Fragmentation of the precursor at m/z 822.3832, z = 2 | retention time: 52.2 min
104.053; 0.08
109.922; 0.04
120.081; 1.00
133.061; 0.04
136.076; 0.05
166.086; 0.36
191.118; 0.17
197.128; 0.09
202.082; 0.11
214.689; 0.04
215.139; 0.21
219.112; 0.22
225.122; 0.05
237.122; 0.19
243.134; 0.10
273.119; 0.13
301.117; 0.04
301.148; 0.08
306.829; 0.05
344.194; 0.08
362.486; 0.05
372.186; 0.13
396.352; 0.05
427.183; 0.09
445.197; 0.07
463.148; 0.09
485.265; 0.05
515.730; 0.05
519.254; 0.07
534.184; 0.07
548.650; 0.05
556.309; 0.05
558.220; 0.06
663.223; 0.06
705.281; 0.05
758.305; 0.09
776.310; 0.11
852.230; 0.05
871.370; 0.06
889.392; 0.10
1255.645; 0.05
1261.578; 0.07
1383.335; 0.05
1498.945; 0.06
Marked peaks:
166.086 → y1
237.122 → y2
243.134 → b2
445.197 → b4
705.281 → b6
776.310 → b7
889.392 → b8
219.112 → y2-H2O
225.122 → b2-H2O
427.183 → b4-H2O
558.220 → b5-H2O
758.305 → b7-H2O
871.370 → b8-H2O
215.139 → a2
202.082 → internal SN
273.119 → internal ASN
301.148 → internal SNV
372.186 → internal ASNV
463.148 → internal SDME
104.053 → imm M
120.081 → imm F
Top hit: ELSDMEAIASNVFAF
Estimated probability: 0.99
PTMs: none | Error: -1.8 ppm | Backbone bonds with an ion: 7 of 14 | Stretches of unproven order: E1-L2, S3-D4, M5-E6, A9-F13

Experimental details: Protease: trypsin. Fragmentation by HCD; spectra measured on Q Exactive HF.